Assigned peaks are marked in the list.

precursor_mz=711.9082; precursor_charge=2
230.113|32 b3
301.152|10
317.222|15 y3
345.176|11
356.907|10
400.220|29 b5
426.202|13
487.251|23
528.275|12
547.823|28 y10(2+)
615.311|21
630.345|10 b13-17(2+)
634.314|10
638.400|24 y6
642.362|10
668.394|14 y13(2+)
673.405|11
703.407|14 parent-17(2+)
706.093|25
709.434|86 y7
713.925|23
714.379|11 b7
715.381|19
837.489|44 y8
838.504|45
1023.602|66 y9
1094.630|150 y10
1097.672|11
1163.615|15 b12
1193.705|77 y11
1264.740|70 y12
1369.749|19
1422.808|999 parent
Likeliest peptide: SAAVAK[Carboxymethyl]QALAHGLK
Reliability: 75%
Could also be: something unlisted - 25%

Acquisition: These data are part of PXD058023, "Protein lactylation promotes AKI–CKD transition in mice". The sample was taken from Mus musculus. Conditions of this sample: material: kidney. Digestion: trypsin. Instrument = timsTOF Pro. Fragments with a clear isotope pattern were recalculated as singly charged ions.